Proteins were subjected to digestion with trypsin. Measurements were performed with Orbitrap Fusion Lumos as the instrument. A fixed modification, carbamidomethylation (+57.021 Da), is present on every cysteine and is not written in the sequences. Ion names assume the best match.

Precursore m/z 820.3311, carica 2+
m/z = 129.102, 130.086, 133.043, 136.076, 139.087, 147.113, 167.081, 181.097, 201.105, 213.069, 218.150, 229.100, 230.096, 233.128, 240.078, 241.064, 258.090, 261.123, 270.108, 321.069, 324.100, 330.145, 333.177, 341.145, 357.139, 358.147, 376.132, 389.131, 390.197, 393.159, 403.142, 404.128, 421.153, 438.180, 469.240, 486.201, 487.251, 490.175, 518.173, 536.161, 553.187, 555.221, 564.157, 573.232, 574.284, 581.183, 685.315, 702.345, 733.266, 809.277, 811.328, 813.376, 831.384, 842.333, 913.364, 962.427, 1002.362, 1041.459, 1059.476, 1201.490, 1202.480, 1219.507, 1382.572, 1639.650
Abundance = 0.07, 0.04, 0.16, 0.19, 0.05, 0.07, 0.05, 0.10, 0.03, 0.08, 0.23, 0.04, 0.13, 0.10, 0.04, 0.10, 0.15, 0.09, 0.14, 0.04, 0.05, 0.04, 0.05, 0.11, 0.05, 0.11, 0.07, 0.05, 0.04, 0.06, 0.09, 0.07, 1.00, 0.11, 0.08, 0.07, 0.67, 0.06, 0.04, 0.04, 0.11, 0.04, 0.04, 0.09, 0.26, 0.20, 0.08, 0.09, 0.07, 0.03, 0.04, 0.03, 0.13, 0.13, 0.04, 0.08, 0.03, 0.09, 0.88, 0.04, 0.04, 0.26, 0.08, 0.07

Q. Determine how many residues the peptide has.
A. 14 residues in total.

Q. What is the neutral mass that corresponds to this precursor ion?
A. In daltons, 1638.648, from (m/z − 1.00728) × 2.

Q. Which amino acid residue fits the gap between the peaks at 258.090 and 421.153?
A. The spacing comes out at 163.063. That corresponds to tyrosine (Y), residue mass 163.063.

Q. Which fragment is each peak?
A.
421.153,b3
1059.476,y10
487.251,y5
574.284,y6
1219.507,y11
218.150,y2
581.183,b4
136.076,immonium Y
133.043,a1
258.090,b2
270.108,internal-PGD
831.384,y8
230.096,a2
553.187,a4
341.145,internal-PGDA
233.128,internal-PY-CO
261.123,internal-PY
573.232,internal-PMEQS
403.142,b3-H2O
1041.459,y10-H2O
702.345,y7
469.240,y5-H2O
685.315,y7-NH3
962.427,y9
1382.572,y12
147.113,y1
129.102,y1-H2O
486.201,internal-PMEQ
1639.650,precursor
393.159,a3
324.100,internal-YC
357.139,internal-SPGD
333.177,y3
389.131,internal-CPM
1202.480,y11-NH3
1201.490,y11-H2O
130.086,y1-NH3
811.328,precursor-H2O++
390.197,y4
518.173,internal-CPME
240.078,b2-H2O
229.100,internal-PM
201.105,internal-PM-CO
809.277,b6
813.376,y8-H2O

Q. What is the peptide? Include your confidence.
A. CPYCPMEQSPGDAK
Confidence: 99%

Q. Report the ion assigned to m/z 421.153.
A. You are looking at b3 at m/z 421.153, which corresponds to the first 3 residues (CPY), charge 1+.

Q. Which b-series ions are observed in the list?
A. b2, b3, b4 and b6.